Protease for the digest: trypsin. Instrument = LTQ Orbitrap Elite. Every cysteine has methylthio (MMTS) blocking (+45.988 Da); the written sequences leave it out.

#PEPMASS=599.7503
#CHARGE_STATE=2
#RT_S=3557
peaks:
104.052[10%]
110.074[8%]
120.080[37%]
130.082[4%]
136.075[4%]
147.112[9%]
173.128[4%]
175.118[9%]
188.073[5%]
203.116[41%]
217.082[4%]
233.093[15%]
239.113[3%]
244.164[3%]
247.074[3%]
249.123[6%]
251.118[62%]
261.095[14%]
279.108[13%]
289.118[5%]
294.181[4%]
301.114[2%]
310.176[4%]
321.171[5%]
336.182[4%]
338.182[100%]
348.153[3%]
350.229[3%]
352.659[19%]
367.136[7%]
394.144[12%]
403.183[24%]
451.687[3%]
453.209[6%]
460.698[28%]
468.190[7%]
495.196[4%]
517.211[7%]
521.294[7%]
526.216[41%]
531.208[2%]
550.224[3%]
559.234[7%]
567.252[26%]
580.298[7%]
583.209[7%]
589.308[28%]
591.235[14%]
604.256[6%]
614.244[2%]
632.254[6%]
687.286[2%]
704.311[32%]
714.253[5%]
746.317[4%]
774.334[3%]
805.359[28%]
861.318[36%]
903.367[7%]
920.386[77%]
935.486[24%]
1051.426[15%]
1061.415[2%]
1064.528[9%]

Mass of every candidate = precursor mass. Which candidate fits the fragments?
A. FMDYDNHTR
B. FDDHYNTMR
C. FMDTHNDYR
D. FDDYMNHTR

Selected: C, FMDTHNDYR.

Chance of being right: 99%
Assignments: Imm-M = 104.052, Imm-H = 110.074, Imm-F = 120.080, Imm-Y = 136.075, y_1 = 175.118, internal DT = 217.082, internal TH = 239.113, internal MD = 247.074, a_2 = 251.118, y_2 = 338.182, y_5(2+) = 352.659, internal HND = 367.136, b_3 = 394.144, y_6(2+) = 403.183, y_7-18(2+) = 451.687, y_3 = 453.209, y_7(2+) = 460.698, y_8-18(2+) = 517.211, y_8(2+) = 526.216, y_4-17 = 550.224, y_4 = 567.252, precursor-17(2+) = 591.235, a_5 = 604.256, b_5-18 = 614.244, b_5 = 632.254, y_5-17 = 687.286, y_5 = 704.311, y_6 = 805.359, b_7 = 861.318, y_7-17 = 903.367, y_7 = 920.386, y_8 = 1051.426